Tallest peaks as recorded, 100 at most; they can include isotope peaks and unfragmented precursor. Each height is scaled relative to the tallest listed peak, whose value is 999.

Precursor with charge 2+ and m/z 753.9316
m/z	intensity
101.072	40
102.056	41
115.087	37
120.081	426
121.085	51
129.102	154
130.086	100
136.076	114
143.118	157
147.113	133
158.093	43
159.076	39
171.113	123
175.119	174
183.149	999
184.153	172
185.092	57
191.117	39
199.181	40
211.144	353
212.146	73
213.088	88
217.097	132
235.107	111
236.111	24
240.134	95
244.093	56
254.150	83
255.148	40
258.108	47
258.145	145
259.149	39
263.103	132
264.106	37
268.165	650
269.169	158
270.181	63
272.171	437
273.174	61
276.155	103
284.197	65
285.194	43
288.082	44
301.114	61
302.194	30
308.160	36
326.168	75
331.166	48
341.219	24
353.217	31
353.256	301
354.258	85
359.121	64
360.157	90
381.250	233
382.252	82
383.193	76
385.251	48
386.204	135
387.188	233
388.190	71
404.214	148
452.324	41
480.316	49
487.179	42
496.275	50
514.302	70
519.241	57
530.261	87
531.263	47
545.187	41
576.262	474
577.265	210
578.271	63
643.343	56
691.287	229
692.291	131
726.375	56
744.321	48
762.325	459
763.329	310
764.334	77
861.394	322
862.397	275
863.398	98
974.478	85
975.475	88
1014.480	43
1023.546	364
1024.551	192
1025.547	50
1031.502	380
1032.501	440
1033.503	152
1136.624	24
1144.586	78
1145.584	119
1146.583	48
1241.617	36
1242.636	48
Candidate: VGTLLPTVPDELPR (99%)
Modified residues: none
Elemental formula: C68H115N17O21
Mass error: +2.2 ppm
Matched intensity: 17%
Cleavages seen: 8 of 13
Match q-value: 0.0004
Protein match: SET domain-containing protein (PHATRDRAFT_42590, B7FNU8)
Residues: 264-277
Protein's organism: Phaeodactylum tricornutum
Observed mass: 1505.849 Da
Ion assignments: 102.056: Imm-E, 129.102: a2, 158.093: y1-NH3, 175.119: y1, 240.134: b3-H2O, 255.148: y2-NH3, 258.145: b3, 259.149: b3 iso1, 272.171: y2, 273.174: y2 iso1, 353.217: b4-H2O, 385.251: y3, 404.214: y7-H2O^2, 514.302: y4, 726.375: y6, 1023.546: y9, 1024.551: y9 iso1, 1025.547: y9 iso2, 1136.624: y10

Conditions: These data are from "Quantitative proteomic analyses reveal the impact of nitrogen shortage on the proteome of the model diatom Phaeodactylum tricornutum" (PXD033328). In terms of species, the sample is from Phaeodactylum tricornutum. Experimental condition: strain: Pt1 CCMP2561; material: cells; time: 7 days. Protease: trypsin. The measurements used Q Exactive HF as the mass spectrometer and HCD for fragmentation.